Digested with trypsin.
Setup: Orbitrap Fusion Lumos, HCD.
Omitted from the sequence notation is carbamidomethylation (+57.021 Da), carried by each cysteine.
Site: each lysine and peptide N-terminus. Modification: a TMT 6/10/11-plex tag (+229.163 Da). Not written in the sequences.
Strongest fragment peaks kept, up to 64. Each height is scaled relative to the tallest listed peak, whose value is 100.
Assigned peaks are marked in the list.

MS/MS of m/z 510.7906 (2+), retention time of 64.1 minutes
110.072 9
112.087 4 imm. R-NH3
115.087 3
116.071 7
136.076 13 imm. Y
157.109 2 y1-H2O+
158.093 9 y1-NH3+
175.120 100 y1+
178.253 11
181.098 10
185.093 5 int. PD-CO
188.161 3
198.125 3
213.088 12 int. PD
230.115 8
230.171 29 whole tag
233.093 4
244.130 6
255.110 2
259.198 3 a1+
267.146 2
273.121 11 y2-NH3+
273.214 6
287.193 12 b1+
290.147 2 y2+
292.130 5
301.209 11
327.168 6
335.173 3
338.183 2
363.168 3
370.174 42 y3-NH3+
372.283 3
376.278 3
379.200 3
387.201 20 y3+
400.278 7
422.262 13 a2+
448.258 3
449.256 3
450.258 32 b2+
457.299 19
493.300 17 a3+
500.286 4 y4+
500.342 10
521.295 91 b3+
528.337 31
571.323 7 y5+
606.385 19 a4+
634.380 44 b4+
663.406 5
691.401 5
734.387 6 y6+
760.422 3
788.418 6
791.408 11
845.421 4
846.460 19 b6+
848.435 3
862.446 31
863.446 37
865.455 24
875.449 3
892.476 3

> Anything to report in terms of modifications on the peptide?
No reportable modification.

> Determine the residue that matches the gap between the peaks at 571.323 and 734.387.
The difference is 163.064, which corresponds to tyrosine (Y), residue mass 163.063.

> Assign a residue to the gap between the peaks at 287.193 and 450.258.
A difference of 163.065 is observed; it matches tyrosine (Y), residue mass 163.063.

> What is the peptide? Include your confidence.
GYAIPDR
Probability: 0.99

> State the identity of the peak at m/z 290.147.
The peak at m/z 290.147 is the ion y2+, which here means the last 2 residues (DR), charge 1+.